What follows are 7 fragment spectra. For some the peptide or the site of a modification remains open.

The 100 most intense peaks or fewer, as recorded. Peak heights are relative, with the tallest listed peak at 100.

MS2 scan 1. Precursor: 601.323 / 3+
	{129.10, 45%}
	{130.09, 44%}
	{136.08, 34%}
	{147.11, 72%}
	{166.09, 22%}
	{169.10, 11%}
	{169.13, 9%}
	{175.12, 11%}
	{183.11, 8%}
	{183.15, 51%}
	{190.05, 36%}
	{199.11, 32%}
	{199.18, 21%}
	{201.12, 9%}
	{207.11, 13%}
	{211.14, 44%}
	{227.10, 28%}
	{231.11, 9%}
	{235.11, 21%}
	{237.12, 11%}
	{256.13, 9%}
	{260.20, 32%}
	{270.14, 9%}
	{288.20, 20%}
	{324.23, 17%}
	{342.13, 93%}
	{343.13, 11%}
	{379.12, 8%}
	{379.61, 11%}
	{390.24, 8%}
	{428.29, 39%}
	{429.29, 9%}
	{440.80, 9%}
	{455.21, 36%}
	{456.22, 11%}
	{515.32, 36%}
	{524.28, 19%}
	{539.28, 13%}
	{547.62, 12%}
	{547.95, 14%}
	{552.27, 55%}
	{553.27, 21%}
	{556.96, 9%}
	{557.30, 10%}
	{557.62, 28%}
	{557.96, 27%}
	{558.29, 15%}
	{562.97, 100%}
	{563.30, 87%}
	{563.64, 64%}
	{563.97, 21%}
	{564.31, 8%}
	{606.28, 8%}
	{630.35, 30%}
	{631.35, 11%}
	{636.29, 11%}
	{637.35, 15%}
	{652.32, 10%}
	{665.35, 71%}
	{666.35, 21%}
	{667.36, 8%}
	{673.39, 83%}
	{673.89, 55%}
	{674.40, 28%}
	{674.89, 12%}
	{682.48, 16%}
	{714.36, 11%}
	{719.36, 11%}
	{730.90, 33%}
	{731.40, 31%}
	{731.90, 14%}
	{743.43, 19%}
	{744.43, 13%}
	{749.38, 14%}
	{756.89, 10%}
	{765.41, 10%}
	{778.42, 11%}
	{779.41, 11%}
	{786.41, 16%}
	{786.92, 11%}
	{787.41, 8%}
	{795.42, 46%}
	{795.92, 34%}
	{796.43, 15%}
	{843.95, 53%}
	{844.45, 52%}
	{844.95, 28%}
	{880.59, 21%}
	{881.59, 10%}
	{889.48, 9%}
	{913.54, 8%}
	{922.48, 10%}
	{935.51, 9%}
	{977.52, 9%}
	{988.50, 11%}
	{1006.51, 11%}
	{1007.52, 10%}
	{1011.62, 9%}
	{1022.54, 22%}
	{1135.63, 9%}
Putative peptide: KVNPDLQVEVKPS[+79.9663]IR
ID confidence: 0.98
Peak annotations: 175.12 y1 | 288.20 y2 | 324.23 b3-H2O | 342.13 b3 | 455.21 y3 | 456.22 y3 isotope | 552.27 y4 | 553.27 y4 isotope | 682.48 y11 2+ | 730.90 y12 2+ | 765.41 b14-H3PO4 2+ | 779.41 y6 | 795.42 b7 | 1135.63 y9

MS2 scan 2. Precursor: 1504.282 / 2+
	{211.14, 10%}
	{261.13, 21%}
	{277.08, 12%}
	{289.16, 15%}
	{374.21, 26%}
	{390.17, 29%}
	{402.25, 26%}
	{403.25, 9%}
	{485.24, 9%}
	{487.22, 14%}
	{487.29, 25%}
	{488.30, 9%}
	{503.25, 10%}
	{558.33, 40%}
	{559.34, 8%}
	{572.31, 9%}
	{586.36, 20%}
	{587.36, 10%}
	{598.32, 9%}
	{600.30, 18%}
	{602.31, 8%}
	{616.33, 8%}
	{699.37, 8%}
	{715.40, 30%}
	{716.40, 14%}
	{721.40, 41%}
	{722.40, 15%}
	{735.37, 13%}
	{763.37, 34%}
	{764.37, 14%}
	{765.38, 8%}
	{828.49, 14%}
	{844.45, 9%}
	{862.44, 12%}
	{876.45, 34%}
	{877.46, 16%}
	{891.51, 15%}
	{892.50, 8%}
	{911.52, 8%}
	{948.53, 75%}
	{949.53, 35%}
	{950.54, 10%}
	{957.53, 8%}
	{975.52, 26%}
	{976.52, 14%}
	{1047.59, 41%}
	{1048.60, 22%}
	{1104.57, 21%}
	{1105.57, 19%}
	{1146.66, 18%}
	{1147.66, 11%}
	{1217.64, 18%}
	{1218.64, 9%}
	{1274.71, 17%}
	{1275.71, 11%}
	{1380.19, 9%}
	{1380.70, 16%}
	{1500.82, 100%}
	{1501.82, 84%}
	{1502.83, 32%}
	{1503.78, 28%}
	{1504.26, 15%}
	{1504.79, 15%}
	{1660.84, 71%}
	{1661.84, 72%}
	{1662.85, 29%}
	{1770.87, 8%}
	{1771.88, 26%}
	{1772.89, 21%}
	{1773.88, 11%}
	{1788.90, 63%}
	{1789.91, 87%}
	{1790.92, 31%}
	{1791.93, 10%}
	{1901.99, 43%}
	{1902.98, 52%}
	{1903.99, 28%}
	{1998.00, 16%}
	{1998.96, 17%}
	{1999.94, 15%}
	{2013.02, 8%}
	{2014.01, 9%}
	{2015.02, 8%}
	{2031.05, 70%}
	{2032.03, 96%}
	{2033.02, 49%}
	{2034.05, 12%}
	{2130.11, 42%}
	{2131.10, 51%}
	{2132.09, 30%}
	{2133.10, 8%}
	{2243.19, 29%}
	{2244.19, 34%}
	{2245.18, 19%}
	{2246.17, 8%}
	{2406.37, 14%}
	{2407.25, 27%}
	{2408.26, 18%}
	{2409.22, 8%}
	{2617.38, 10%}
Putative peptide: unidentified

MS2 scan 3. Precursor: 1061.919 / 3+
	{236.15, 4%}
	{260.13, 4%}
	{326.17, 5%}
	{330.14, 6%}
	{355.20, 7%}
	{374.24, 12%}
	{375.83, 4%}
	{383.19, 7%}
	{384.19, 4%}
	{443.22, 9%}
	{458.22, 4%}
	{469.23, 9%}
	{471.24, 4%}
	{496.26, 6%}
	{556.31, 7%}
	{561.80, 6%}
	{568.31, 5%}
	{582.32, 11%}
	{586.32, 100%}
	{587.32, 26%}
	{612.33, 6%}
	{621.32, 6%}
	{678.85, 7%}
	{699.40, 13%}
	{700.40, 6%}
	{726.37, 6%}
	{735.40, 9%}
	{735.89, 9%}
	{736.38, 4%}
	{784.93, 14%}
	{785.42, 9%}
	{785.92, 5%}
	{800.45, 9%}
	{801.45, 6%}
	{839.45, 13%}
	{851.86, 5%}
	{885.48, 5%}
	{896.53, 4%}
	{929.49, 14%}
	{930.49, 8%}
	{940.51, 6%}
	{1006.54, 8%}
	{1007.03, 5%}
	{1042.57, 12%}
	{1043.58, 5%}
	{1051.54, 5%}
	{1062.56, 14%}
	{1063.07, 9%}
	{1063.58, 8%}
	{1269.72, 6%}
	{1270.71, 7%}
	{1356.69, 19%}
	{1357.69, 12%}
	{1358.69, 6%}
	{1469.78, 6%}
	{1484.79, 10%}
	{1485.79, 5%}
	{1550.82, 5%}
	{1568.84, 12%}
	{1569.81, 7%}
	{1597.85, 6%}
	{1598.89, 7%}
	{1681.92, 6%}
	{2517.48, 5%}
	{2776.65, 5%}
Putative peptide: not identified

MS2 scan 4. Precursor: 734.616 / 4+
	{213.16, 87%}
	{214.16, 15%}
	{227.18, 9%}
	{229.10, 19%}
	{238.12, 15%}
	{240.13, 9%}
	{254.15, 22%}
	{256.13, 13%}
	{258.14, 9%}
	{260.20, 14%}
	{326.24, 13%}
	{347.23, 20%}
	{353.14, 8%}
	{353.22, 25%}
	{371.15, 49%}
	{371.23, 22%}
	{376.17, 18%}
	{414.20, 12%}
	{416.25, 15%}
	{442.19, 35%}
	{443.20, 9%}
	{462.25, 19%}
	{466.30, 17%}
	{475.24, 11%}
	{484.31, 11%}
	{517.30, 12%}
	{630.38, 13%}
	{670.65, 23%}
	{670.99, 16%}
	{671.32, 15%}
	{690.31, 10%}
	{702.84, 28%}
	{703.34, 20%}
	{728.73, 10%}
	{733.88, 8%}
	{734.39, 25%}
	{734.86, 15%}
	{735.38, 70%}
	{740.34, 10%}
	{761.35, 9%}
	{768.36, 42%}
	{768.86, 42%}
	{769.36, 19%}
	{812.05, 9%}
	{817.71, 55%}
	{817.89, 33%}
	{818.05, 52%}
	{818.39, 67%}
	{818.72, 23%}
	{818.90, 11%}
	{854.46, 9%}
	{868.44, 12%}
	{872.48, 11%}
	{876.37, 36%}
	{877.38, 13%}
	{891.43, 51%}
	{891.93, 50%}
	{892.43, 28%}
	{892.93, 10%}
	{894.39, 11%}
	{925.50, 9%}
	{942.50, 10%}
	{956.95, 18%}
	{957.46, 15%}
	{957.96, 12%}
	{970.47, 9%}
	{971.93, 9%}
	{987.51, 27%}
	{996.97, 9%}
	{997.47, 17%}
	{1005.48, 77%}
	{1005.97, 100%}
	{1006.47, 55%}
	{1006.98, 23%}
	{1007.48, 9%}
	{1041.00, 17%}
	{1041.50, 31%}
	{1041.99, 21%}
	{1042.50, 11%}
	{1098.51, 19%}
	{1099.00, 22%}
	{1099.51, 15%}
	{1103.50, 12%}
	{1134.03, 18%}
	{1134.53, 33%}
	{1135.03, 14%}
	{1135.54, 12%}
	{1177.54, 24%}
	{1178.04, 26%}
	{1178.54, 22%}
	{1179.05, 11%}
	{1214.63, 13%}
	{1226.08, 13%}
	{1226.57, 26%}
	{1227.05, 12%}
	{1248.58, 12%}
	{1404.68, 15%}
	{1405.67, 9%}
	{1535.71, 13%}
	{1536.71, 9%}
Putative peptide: unassigned

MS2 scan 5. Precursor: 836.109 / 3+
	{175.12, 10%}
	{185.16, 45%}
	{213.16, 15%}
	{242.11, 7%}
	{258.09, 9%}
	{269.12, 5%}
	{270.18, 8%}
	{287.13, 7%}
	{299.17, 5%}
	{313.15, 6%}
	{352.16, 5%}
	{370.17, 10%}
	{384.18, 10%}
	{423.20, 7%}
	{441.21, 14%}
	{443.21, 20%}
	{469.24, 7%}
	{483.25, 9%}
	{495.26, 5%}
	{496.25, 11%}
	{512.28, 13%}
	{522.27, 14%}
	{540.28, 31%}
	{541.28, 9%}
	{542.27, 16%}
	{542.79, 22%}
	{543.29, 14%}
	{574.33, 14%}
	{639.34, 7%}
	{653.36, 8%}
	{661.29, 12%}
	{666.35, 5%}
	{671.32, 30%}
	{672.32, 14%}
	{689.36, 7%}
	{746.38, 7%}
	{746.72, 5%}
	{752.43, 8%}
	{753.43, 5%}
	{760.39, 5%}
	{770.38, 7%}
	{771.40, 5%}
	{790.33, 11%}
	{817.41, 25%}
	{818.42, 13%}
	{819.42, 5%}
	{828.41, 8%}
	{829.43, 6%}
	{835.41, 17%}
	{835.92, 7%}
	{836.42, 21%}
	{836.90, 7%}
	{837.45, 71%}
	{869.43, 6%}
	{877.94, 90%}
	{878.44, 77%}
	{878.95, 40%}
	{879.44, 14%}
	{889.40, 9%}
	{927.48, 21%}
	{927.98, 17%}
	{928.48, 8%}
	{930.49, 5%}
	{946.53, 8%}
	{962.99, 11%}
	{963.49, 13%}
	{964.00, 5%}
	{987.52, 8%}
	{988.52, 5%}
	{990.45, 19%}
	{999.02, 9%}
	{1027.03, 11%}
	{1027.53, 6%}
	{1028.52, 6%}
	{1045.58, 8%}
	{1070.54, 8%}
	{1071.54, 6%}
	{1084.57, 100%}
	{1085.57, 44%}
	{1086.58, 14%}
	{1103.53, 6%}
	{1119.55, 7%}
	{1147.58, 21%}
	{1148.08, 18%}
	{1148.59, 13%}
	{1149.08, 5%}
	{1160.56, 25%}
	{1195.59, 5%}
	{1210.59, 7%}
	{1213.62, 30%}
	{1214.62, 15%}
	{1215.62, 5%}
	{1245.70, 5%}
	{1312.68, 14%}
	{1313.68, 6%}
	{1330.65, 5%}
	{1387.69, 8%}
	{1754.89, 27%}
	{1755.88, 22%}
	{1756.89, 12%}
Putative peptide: GKLALGVLPQSYIHTSASLDIS[+79.9663]R
ID confidence: 0.75
Competing matches: GKLALGVLPQSYIHTSAS[+79.9663]LDISR, 0.20
Peak annotations under the best match: 175.12 y1 | 242.11 b5 2+ | 299.17 b3 | 352.16 b4-H2O | 370.17 b4 | 483.25 b5 | 512.28 a6 | 522.27 b6-H2O | 540.28 b6 | 541.28 b6 isotope | 639.34 b7 | 666.35 y5-NH3 | 671.32 b13 2+ | 752.43 b8 | 753.43 b8 isotope | 770.38 y6 | 790.33 b15 2+ | 817.41 y22 3+ | 877.94 y15 2+ | 963.49 y18-H3PO4 2+ | 1027.03 b20 2+ | 1210.59 b12-NH3 | 1754.89 y15 | 1755.88 y15 isotope

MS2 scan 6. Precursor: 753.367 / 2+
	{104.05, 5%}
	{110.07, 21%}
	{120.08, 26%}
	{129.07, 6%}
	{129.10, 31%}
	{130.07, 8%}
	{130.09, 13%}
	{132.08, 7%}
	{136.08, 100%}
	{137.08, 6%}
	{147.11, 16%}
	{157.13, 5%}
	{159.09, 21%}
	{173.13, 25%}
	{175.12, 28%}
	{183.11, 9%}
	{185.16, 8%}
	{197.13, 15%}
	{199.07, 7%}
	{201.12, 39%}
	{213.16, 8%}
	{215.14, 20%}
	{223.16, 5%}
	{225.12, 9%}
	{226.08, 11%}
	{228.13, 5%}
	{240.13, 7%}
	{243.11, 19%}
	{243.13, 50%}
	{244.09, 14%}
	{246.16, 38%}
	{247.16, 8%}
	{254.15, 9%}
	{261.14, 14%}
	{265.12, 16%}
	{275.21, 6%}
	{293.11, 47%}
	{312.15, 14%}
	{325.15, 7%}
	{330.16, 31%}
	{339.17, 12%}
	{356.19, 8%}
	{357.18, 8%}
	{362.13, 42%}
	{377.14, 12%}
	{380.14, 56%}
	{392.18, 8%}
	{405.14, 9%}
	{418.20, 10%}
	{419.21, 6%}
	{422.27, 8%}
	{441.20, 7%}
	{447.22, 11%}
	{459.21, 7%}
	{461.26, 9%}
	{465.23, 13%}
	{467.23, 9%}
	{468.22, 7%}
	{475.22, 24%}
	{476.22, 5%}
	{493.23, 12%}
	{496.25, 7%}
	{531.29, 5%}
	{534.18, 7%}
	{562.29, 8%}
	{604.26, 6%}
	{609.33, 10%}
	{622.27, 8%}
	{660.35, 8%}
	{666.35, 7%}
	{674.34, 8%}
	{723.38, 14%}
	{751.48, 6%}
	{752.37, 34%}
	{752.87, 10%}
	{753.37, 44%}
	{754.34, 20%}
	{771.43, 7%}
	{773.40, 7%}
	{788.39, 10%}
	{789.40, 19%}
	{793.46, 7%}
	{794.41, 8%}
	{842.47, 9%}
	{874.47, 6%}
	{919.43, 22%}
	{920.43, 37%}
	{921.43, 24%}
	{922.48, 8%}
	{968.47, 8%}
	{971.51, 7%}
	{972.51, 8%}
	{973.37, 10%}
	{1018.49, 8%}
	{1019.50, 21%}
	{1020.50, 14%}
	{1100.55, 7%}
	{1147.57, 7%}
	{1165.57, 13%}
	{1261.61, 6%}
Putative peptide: no reliable match

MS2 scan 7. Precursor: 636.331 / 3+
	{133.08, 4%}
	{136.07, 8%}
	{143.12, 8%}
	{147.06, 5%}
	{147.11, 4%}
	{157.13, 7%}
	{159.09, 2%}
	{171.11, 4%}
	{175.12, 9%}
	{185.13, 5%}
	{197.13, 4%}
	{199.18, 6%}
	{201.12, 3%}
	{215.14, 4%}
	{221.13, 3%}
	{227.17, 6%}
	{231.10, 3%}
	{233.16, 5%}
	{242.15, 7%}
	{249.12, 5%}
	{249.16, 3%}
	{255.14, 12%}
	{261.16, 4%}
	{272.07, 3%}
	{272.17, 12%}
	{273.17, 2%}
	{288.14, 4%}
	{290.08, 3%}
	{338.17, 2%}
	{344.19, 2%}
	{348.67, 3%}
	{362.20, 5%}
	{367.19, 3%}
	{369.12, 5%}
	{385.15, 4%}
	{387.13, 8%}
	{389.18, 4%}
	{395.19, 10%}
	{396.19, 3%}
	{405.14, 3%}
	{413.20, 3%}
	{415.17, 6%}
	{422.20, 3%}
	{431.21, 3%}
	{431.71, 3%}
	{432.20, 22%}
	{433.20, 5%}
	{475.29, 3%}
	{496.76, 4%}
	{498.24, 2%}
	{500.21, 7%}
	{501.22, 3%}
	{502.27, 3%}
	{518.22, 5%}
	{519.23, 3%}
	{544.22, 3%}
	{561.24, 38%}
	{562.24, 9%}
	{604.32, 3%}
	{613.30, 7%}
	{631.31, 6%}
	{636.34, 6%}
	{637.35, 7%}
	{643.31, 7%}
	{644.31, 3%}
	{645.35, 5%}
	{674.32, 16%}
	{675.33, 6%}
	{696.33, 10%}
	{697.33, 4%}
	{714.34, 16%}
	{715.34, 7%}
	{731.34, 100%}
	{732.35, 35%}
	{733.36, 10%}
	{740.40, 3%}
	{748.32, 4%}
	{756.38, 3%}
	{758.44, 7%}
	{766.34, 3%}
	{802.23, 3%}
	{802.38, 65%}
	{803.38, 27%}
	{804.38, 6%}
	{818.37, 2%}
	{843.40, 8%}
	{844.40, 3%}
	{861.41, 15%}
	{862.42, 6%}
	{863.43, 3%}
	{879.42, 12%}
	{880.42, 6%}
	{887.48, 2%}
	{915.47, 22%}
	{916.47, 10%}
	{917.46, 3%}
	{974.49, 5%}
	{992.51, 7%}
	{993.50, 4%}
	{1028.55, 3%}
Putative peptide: RISAFRALQHS[+79.9663]YLHK
ID confidence: 0.60
Competing matches: RISAFRALQHSY[+79.9663]LHK, 0.25
Peak annotations under the best match: 136.07 Imm-Y | 147.06 y1 | 242.15 a2 | 674.32 b11 2+ | 714.34 b6-NH3 | 715.34 b6-NH3 isotope | 731.34 b6 | 732.35 b6 isotope | 766.34 y6-H3PO4 | 802.38 b7 | 803.38 b7 isotope | 915.47 b8 | 916.47 b8 isotope | 992.51 y7 | 993.50 y7 isotope

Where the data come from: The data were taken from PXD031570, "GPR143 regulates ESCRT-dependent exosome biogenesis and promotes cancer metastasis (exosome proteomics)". The biological source of the sample is Homo sapiens. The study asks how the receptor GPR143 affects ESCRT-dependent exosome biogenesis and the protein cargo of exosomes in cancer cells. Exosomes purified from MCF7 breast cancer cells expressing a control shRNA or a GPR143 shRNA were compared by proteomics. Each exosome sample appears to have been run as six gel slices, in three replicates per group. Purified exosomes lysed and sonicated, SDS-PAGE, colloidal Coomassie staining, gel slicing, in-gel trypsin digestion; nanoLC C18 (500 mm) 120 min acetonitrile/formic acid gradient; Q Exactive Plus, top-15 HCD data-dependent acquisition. Fragments were measured at unit resolution, so match them within 0.5 m/z.